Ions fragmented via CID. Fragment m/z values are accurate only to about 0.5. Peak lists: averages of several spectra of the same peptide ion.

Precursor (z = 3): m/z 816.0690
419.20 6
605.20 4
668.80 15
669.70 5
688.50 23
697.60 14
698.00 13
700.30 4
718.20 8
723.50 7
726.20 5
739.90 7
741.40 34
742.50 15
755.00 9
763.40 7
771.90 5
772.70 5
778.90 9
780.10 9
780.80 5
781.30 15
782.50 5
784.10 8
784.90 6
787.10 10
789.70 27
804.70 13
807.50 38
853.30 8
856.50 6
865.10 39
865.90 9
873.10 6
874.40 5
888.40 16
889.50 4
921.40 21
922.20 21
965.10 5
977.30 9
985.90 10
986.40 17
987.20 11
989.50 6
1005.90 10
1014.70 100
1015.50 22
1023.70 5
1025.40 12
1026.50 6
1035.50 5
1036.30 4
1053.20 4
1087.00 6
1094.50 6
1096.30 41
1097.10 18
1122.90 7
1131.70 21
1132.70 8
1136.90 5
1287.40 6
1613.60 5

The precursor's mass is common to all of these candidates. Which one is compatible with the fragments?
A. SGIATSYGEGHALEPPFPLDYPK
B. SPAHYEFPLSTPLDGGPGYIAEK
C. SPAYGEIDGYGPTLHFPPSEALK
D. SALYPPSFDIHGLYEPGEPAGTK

C fits best. The counts of b and y ions that match are 4 for A, 3 for B, 21 for C and 5 for D.

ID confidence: 99%
Annotation: y19^2 (1014.70), y20^2 (1096.30), y16^2 (865.10), y15^2 (807.50), y7 (741.40), y13-H2O^2 (688.50), y21^2 (1131.70), y17^2 (921.40), y18^2 (986.40), y8 (888.40), y12^2 (668.80), y7 isotope (742.50), y13^2 (697.60), y9 (1025.40), y22^3 (787.10), y19-NH3^2 or y19-H2O^2 (1005.90), y14^2 (778.90), y21^3 (755.00), b7 (718.20), b16^2 (853.30), y20-H2O^2 (1087.00), y9 isotope (1026.50), b4 (419.20), b10-H2O (1035.50), y15 (1613.60), b10-H2O isotope (1036.30), y8 isotope (889.50), b7-H2O (700.30), b6 (605.20), b10 (1053.20)